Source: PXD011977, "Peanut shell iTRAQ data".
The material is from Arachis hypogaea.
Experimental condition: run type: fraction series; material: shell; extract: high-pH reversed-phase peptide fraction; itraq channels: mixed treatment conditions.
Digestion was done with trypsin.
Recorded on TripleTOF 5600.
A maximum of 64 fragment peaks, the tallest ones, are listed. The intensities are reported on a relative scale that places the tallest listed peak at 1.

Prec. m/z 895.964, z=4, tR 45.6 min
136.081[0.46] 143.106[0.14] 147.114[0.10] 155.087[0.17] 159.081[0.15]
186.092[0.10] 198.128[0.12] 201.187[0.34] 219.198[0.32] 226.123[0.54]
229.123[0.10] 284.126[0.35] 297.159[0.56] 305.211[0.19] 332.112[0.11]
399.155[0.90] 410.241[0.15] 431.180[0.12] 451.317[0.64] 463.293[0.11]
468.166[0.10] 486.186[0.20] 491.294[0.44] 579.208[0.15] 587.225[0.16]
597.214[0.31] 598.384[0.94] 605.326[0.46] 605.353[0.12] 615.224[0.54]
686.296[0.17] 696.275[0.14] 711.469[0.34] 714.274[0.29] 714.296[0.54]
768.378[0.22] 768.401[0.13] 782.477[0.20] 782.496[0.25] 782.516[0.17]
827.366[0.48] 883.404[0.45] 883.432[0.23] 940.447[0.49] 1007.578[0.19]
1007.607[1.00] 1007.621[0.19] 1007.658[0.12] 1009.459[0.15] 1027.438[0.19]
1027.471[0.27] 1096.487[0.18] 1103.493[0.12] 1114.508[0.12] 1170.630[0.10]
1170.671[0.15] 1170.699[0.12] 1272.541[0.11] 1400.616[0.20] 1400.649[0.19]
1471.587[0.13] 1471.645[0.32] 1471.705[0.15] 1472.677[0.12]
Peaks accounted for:
- 451.317: y1
- 598.384: y2
- 711.469: y3
- 782.516: y4
- 1007.621: y6
- 1170.671: y7
- 491.294: b1
- 605.326: b2
- 768.401: b3
- 883.432: b4
- 940.447: b5
- 1027.471: b6
- 1114.508: b7
- 1400.649: b10
- 1471.705: b11
- 1009.459: b6-H2O
- 1096.487: b7-H2O
- 463.293: a1
- 284.126: internal-PGE
- 332.112: internal-EDS
- 399.155: internal-PGED
- 410.241: internal-PQAI
- 431.180: internal-DSEV
- 486.186: internal-PGEDS
- 615.224: internal-PGEDSE
- 305.211: whole tag
Best hit: [iTRAQ8plex]-WNYDGSSTGQAPGEDSEVILYPQAIFK[iTRAQ8plex]
Probability correct: 99%
Modified residues: an iTRAQ 8-plex tag on the N-terminus and an iTRAQ 8-plex tag on K27 | Theoretical neutral mass: 3579.7983 Da